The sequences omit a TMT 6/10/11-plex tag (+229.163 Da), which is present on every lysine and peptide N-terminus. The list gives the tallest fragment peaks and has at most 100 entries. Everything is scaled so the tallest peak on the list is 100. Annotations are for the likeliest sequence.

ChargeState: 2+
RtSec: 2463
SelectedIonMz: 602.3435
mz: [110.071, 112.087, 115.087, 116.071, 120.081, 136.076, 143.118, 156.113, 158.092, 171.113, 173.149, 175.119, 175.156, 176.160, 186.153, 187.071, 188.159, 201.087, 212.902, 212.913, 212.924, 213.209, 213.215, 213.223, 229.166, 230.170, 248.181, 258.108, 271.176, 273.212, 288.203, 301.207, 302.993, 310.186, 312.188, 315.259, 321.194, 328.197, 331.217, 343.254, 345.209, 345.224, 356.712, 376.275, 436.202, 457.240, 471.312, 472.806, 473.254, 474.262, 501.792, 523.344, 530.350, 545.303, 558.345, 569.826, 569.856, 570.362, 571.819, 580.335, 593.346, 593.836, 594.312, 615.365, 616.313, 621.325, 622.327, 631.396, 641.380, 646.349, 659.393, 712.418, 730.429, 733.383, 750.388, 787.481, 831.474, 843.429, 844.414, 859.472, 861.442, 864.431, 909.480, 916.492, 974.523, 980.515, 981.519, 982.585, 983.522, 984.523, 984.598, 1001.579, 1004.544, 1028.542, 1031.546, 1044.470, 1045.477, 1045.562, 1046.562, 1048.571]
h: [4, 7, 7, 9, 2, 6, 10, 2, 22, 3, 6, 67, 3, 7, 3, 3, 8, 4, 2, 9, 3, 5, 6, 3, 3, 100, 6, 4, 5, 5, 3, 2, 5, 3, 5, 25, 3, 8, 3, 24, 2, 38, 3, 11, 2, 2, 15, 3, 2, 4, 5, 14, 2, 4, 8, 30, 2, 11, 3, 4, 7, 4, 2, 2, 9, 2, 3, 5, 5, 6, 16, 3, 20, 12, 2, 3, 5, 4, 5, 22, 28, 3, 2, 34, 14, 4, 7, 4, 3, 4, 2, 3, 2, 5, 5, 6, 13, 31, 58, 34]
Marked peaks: 175.119: y1, 288.203: y2, 345.224: y3, 474.262: y4, 545.303: y5, 646.349: y6, 733.383: y7, 861.442: y8, 343.254: b1, 471.312: b2, 558.345: b3, 659.393: b4, 730.429: b5, 859.472: b6, 916.492: b7, 158.092: y1-NH3, 271.176: y2-NH3, 328.197: y3-NH3, 457.240: y4-NH3, 843.429: y8-H2O, 844.414: y8-NH3, 641.380: b4-H2O, 712.418: b5-H2O, 315.259: a1, 530.350: a3, 631.396: a4, 831.474: a6, 593.346: parent-H2O^2+, 593.836: parent-NH3^2+, 143.118: int(GI-CO), 171.113: int(GI), 187.071: int(EG), 201.087: int(AE), 258.108: int(AEG), 112.087: R-NH3 immonium, 230.170: cleaved tag
Ranking:
* IQSTAEGIR	99%
PTMs: only the fixed ones | Error: -8.1 ppm | Residues whose order the peaks leave open: none

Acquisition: The sample was sourced from Equus caballus. Sample conditions: strain: Warmblood; material: gluteus medius muscle; mixed groups: myofibrillar myopathy and control horses in one TMT10 set; extract: RIPA buffer protein extract, tryptic peptides. Digest: trypsin. Data were collected on Q Exactive HF.